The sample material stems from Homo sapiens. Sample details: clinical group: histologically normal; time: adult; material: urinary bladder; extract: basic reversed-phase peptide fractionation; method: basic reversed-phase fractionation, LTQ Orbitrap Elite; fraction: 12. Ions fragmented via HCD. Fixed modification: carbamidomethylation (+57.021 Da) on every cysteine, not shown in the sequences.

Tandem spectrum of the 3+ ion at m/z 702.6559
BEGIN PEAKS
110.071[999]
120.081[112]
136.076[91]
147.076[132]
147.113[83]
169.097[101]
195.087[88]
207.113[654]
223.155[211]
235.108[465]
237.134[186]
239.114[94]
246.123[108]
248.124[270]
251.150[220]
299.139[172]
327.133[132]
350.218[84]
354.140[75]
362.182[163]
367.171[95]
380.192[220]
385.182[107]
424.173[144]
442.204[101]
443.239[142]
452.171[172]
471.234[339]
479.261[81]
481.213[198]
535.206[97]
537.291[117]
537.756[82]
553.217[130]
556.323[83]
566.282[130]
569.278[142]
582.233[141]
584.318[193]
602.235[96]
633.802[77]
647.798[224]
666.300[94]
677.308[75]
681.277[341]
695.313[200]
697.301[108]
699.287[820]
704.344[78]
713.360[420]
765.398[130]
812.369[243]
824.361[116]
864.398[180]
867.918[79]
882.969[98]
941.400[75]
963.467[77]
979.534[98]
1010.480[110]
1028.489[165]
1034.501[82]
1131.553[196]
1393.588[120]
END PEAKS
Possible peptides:
1. SFVHLEPMSHELPCGHTQ: 99%
Modifications: only the fixed ones
Elemental formula: C91H136N26O28S2
Calculated mass: 2104.9459 Da
Error: -0.0 ppm
Matched intensity: 74%
Bonds covered: 12 of 17
Explained peaks:
mz,ion
110.07,immonium H
699.29,y6
207.11,a2
235.11,b2
713.36,b6
681.28,y6-H2O
471.23,b4
248.12,y2
812.37,y7
647.80,b11++
380.19,internal HLE
251.15,internal HL
223.16,internal HL-CO
695.31,internal PMSHEL
584.32,b5
237.13,internal VH
452.17,internal PCGH
1028.49,b9
362.18,internal HLE-H2O
443.24,a4
582.23,internal PMSHE
147.08,y1
553.22,internal PCGHT
1393.59,y12
120.08,immonium F
1010.48,b9-H2O
697.30,y12++
385.18,y3
442.20,y4
602.24,y5
367.17,y3-H2O
239.11,internal HT
195.09,internal GH
350.22,internal VHL
556.32,a5
479.26,internal VHLE
704.34,b12++
354.14,internal SHE